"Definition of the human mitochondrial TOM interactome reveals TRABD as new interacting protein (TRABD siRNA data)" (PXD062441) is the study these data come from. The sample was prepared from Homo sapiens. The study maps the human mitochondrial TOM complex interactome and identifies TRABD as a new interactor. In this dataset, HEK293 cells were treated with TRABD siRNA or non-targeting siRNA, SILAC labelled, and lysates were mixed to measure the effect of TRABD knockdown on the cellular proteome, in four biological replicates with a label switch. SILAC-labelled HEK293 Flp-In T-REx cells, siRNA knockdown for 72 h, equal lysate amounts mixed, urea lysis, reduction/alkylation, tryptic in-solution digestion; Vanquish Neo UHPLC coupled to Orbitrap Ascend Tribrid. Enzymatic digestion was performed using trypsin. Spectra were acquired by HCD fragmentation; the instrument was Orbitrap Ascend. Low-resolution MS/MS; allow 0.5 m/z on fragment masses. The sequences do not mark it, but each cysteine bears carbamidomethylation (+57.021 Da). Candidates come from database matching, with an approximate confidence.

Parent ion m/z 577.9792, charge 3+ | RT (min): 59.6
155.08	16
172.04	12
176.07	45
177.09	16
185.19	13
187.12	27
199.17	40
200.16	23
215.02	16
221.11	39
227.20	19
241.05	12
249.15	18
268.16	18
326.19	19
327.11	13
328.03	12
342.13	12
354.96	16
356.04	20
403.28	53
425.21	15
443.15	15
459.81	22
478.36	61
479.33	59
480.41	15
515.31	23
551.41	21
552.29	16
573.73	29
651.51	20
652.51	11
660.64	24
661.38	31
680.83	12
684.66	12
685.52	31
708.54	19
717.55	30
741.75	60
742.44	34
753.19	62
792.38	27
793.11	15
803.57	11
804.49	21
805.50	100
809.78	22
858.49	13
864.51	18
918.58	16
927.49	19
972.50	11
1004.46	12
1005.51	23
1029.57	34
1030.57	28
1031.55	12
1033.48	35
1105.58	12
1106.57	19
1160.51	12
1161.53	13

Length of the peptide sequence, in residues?
Residue count: 16.

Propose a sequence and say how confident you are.
GNSLTLIDLPGHESLR[+10.0083]
ID confidence: firm

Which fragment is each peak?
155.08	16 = b2-NH3
172.04	12 = b2
176.07	45 = unknown
177.09	16 = unknown
185.19	13 = y1
187.12	27 = unknown
199.17	40 = unknown
200.16	23 = unknown
215.02	16 = unknown
221.11	39 = unknown
227.20	19 = unknown
241.05	12 = b3-H2O
249.15	18 = unknown
268.16	18 = unknown
326.19	19 = y5++
327.11	13 = unknown
328.03	12 = unknown
342.13	12 = unknown
354.96	16 = unknown
356.04	20 = unknown
403.28	53 = y7++
425.21	15 = unknown
443.15	15 = unknown
459.81	22 = y8++
478.36	61 = unknown
479.33	59 = unknown
480.41	15 = unknown
515.31	23 = unknown
551.41	21 = unknown
552.29	16 = unknown
573.73	29 = y10++
651.51	20 = y5
652.51	11 = unknown
660.64	24 = unknown
661.38	31 = unknown
680.83	12 = y12++
684.66	12 = unknown
685.52	31 = unknown
708.54	19 = y6
717.55	30 = unknown
741.75	60 = unknown
742.44	34 = unknown
753.19	62 = unknown
792.38	27 = unknown
793.11	15 = unknown
803.57	11 = unknown
804.49	21 = unknown
805.50	100 = y7
809.78	22 = unknown
858.49	13 = unknown
864.51	18 = unknown
918.58	16 = y8
927.49	19 = b9
972.50	11 = unknown
1004.46	12 = unknown
1005.51	23 = unknown
1029.57	34 = unknown
1030.57	28 = unknown
1031.55	12 = unknown
1033.48	35 = y9
1105.58	12 = unknown
1106.57	19 = unknown
1160.51	12 = unknown
1161.53	13 = unknown

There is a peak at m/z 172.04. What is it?
The annotation at m/z 172.04 is b2, which stands for the first 2 residues (GN), charge 1+.

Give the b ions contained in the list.
b2 and b9.